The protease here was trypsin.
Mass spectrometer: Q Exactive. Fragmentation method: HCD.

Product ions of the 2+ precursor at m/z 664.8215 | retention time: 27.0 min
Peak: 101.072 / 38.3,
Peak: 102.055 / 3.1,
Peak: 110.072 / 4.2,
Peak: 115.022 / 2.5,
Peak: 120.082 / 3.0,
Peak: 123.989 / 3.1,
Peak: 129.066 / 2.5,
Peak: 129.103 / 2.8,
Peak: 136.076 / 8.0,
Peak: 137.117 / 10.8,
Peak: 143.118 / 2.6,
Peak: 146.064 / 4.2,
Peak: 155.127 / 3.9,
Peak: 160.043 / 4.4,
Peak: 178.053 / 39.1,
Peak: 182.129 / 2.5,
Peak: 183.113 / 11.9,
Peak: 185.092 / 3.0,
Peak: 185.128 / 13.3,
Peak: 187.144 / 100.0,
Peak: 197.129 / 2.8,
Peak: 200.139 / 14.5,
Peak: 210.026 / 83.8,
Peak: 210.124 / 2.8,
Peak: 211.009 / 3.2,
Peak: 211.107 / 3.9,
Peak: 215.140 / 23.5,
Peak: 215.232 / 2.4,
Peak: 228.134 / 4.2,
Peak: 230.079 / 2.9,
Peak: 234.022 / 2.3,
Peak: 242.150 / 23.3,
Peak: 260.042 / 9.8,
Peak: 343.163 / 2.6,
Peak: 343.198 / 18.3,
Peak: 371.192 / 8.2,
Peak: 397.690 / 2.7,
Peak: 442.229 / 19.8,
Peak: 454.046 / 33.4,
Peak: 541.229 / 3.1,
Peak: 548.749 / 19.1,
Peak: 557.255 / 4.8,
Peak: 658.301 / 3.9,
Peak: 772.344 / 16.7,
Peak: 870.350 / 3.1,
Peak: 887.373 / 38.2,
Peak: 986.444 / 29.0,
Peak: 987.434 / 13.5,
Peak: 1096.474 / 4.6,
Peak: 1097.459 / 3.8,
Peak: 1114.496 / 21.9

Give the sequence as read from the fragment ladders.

The precursor has m/z 664.8215 and charge 2+, which gives a neutral mass of 1327.628 Da.

y ions: C-terminus first, starting mass water plus a proton (19.018):
y1 185.128: +166.110 = R(+10.01)
y2 242.150: +57.022 = G
y3 371.192: +129.042 = E
y4 442.229: +71.037 = A
y5 557.255: +115.026 = D
y6 658.301: +101.046 = T
y7 772.344: +114.043 = N
y8 887.373: +115.029 = D
y9 986.444: +99.071 = V
y10 1114.496: +128.052 = Q
Taking the last y ion from MH+ leaves 214.14 = maybe L/I + T; order not shown

b ladder, read from the N-terminal end, beginning with a proton (1.007):
b2 215.140: +214.133 = maybe L/I + T; order not shown
b3 343.198: +128.058 = Q

The steps fix [214.133]QVDNTDAEGR(+10.01), where a mass stands for residues that they leave open.

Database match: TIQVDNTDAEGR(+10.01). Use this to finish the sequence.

TI accounts for the 214.133 gap (calc. 214.132).
Its calculated mass is 1327.624 Da, and the precursor gives 1327.628.

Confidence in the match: 99%
Marked peaks:
  187.144 a2
  101.072 Imm-Q
  887.373 y8
  986.444 y9
  215.140 b2
  242.150 y2
  1114.496 y10
  442.229 y4
  548.749 y10-H2O 2+
  343.198 b3
  772.344 y7
  200.139 int. QV-CO
  185.128 y1
  371.192 y3
  557.255 y5
  228.134 int. QV
  658.301 y6
  870.350 y8-NH3
  102.055 Imm-E
  230.079 int. DN
  197.129 b2-H2O
  343.163 int. QVD